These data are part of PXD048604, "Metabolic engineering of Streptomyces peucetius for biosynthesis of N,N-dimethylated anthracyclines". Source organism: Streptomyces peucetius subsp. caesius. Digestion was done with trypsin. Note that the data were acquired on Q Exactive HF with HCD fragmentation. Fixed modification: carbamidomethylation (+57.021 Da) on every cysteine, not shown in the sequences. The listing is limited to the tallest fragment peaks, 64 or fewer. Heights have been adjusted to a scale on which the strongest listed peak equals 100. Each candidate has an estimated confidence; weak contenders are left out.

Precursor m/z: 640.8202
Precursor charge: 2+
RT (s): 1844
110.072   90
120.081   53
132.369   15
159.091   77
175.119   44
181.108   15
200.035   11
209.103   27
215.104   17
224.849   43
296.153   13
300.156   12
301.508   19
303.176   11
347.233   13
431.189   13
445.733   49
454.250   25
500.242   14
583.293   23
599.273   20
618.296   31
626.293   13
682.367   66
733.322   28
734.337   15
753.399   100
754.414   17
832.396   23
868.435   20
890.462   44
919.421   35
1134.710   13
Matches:
1. FGWHAVEAAHR (confidence 99%)
Share of listed intensity explained: 64%
Cleavages seen: 6 of 10
Protein: ATP-dependent 6-phosphofructokinase (pfkA, A0ABY6IBV3)
Location: 290-300
Observed mass: 1279.626 Da
Order not fixed by the main ion series: F1-W3, A8-H10
Peak annotations: 110.072 -> imm(H) | 120.081 -> imm(F) | 159.091 -> imm(W) | 175.119 -> y1 | 181.108 -> internal HA-CO | 209.103 -> internal HA | 300.156 -> internal AVE | 445.733 -> y8²⁺ | 454.250 -> y4 | 583.293 -> y5 | 599.273 -> b5 | 682.367 -> y6 | 753.399 -> y7 | 890.462 -> y8